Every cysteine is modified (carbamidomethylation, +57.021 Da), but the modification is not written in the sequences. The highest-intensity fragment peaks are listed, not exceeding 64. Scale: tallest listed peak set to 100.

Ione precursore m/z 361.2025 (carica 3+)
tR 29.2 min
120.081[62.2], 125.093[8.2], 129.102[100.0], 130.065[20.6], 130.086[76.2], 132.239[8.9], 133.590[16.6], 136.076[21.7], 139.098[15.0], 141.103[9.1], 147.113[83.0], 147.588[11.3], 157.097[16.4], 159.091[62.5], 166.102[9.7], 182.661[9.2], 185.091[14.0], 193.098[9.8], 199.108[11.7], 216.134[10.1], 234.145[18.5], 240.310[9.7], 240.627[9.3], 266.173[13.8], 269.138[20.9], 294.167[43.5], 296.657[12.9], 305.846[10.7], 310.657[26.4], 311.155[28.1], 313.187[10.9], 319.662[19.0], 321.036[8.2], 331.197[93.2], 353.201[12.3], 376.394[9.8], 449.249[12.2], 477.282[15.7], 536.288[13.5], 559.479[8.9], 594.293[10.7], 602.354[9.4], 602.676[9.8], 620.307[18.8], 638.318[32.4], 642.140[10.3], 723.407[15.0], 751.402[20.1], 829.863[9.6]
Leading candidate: RHWGTIPSK (confidence 0.99)
Chemical formula: C49H76N16O12
Precursor error: +2.6 ppm
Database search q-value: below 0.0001
From protein: Disks large homolog 5 (LOC113497825, A0A7E5VZ57)
Protein positions: 1561-1569
Measured neutral mass: 1080.586 Da
Stretches of unproven order: R1-H2
Annotated peaks:
147.113 y1
234.145 y2
331.197 y3
166.102 y3 2+
602.354 y6
294.167 b2
147.588 b2 2+
240.627 b3 2+
269.138 b4 2+
638.318 b5
319.662 b5 2+
751.402 b6
129.102 y1-H2O
130.086 y1-NH3
216.134 y2-H2O
313.187 y3-H2O
157.097 y3-H2O 2+
620.307 b5-H2O
310.657 b5-H2O 2+
266.173 a2
723.407 a6
185.091 int(PS)
159.091 immonium W

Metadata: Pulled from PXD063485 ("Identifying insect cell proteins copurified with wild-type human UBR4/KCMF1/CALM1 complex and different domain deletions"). Biological source: Trichoplusia ni. Sample details: strain: High Five cells; material: purified recombinant human UBR4/KCMF1/CALM1 complex with copurified insect proteins; extract: HisTrap affinity and size-exclusion purification. Protease: trypsin. MS/MS on Orbitrap Exploris 480, fragmentation by HCD.